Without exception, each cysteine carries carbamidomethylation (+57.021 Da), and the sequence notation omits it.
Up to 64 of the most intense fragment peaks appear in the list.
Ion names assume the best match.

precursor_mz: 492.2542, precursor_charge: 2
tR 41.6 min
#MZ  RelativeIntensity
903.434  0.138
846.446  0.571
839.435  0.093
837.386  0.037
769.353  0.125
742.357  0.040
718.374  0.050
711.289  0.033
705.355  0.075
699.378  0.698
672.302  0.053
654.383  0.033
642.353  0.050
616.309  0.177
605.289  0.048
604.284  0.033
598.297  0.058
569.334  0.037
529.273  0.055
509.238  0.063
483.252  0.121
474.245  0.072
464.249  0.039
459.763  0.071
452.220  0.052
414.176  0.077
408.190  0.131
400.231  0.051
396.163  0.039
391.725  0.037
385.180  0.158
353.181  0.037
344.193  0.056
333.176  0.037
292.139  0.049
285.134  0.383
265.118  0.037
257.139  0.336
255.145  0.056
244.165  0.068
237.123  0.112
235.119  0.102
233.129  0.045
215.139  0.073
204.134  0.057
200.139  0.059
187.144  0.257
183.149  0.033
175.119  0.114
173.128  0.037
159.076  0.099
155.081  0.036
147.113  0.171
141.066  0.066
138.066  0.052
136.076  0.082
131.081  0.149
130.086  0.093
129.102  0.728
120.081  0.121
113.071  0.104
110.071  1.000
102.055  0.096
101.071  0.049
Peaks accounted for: 175.119 = y1, 400.231 = y3, 529.273 = y4, 642.353 = y5, 699.378 = y6, 846.446 = y7, 285.134 = b2, 255.145 = y2-NH3, 257.139 = a2, 483.252 = parent-H2O(2+), 101.071 = imm(Q), 102.055 = imm(E), 110.071 = imm(H), 120.081 = imm(F)
Best hit: HFGIEQPR [99%]
Mods: none
Chemical formula: C44H66N14O12
Calculated monoisotopic mass: 982.4985 Da
Precursor mass error: -4.7 ppm
Cleavages seen: 6 of 7
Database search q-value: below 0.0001
Neutral mass: 982.494 Da
Stretches of unproven order: Q6-P7

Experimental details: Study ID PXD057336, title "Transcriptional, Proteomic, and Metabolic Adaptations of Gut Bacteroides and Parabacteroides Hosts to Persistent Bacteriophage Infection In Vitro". Proteins were digested with trypsin. Fragmentation was carried out by HCD, with Orbitrap Exploris 480 as the instrument.